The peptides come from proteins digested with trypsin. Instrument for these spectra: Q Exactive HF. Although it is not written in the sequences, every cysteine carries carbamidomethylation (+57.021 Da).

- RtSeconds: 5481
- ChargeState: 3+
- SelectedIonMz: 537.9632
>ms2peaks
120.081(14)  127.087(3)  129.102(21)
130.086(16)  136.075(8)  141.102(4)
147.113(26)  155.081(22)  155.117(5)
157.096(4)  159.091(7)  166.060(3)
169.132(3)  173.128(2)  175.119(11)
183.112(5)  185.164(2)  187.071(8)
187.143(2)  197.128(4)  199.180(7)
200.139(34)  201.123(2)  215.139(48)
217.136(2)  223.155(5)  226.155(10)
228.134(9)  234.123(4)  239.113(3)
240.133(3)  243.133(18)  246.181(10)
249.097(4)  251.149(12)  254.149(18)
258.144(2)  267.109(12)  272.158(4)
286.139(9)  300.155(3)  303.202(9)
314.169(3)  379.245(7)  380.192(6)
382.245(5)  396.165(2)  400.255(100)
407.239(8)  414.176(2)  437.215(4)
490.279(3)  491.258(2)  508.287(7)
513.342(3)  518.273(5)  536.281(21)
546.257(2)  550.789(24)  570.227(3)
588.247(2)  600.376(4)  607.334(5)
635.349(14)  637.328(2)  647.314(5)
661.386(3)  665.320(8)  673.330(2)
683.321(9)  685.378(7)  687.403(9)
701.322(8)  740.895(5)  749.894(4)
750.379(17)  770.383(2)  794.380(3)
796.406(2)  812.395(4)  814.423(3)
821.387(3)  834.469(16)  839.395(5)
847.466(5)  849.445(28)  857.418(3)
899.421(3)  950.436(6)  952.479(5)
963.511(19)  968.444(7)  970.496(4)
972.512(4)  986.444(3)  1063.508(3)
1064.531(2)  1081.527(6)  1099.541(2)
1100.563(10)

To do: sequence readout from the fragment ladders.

The precursor at m/z 537.9632, charge 3+, has a neutral mass of 1610.868 Da.

y-ion ladder, read starting at the C-terminus, from H2O plus a proton (19.018):
y1 147.113: +128.095 = K
y2 246.181: +99.068 = V
y3 303.202: +57.021 = G
y4 400.255: +97.053 = P
y5 513.342: +113.087 = L/I
y6 600.376: +87.034 = S
y7 687.403: +87.027 = S
y8 834.469: +147.066 = F
y9 963.511: +129.042 = E
y10 1100.563: +137.052 = H
Taking the last y ion from MH+ leaves 511.31 = a stretch that the mass alone does not identify

Reading from the N-terminal end, the b series starts at a proton (1.007):
b2 243.133: +242.126 = a gap (could be E + L/I, or K + N, in either order)
b3 300.155: +57.022 = G
b 1099.541: +799.386 = a stretch that the mass alone does not identify

b 300.155 plus y 1100.563 differs from the neutral mass plus two protons by 212.16 = a gap (could be L/I + V, in either order)

From these steps alone: {242.126}G{212.16}HEFSSLPGVK. Leu and Ile weigh the same, so both are written L.

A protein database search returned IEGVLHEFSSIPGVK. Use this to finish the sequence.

IE accounts for the 242.126 gap (calc. 242.127).
VL accounts for the 212.16 gap (calc. 212.152).
Its calculated mass is 1610.867 Da, and the precursor gives 1610.868.

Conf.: 99%
What each peak is: imm(F) (120.08); PG-CO internal (127.09); y1-H2O (129.10); y1-NH3 (130.09); y1 (147.11); PG internal (155.08); GV internal (157.10); SI-CO internal (173.13); SI-H2O internal (183.11); EG internal (187.07); SI internal (201.12); a2 (215.14); LH-CO internal (223.16); HE-CO internal (239.11); b2 (243.13); y2 (246.18); HE-H2O internal (249.10); LH internal (251.15); PGV internal (254.15); HE internal (267.11); a3 (272.16); EGV internal (286.14); b3 (300.16); y3 (303.20); LHE internal (380.19); y4-H2O (382.25); HEF-H2O internal (396.17); y4 (400.26); GVLH internal (407.24); HEF internal (414.18); y5 (513.34); y10++ (550.79); y6 (600.38); y11++ (607.33); y13++ (685.38); y7 (687.40); y14-H2O++ (740.90); y14++ (749.89); y8 (834.47); y9 (963.51); b10-H2O (1081.53); b10 (1099.54); y10 (1100.56)